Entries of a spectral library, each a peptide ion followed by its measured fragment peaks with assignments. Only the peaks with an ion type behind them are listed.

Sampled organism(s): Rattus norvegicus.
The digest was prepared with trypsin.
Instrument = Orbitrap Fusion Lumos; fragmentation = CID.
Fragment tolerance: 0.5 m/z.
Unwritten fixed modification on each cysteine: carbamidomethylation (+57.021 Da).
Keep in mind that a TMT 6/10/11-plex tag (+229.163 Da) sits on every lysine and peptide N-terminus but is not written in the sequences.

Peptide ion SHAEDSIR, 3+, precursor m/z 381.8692
(110.10,2)(imm H) (158.10,3)(y1-NH3+) (175.13,13)(y1+) (227.66,71)(b2++) (263.17,37)(b3++) (288.23,4)(y2+) (317.19,8)(b1+) (327.75,63)(b4++)
(345.79,17)(y6++) (375.20,25)(y3+) (375.93,49)(prec-H2O+++) (385.19,2)(b5++) (419.76,15)(b6-H2O++) (426.23,7)(a2+) (428.74,11)(b6++) (436.25,5)(b2-H2O+)
(454.25,100)(b2+) (455.24,14)(b2+ isotope) (490.21,90)(y4+) (491.21,14)(y4+ isotope) (525.28,10)(b3+) (619.28,56)(y5+) (620.23,11)(y5+ isotope) (690.27,20)(y6+)
(691.26,5)(y6+ isotope)
Assignment confidence: 99%

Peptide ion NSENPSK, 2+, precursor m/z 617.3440
(316.16,5)(a1+) (344.24,11)(b1+) (376.27,11)(y1+) (431.17,12)(b2+) (463.31,5)(y2+) (532.21,6)(a3+) (560.30,96)(b3+ or y3+) (608.61,100)(prec-H2O++)
(646.30,4)(a4+) (657.29,8)(b4-NH3+) (674.33,89)(y4+ or b4+) (771.45,4)(b5+) (785.51,3)(y5-H2O+) (803.48,11)(y5+) (804.46,5)(y5+ isotope) (858.35,7)(b6+)
(890.49,21)(y6+)
Assignment confidence: 98%

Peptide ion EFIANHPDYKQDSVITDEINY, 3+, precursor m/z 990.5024
(739.61,11)(b15+++) (804.52,10)(b5+) (805.66,6)(b5+ isotope) (811.66,46)(b17+++) (854.64,72)(b18+++) (892.38,52)(b19+++ or b11-H2O++) (901.73,6)(b11++) (924.46,12)(b6-NH3+ or b20-H2O+++)
(930.53,100)(b20+++) (941.54,19)(b6+) (942.45,6)(b6+ isotope) (959.26,41)(b12++) (1002.69,4)(b13++) (1015.15,7)(y15++) (1052.06,9)(b14++) (1108.84,27)(b15++)
(1216.94,13)(b17++) (1281.49,11)(b18++) (1338.08,10)(b19++)
Assignment confidence: 99%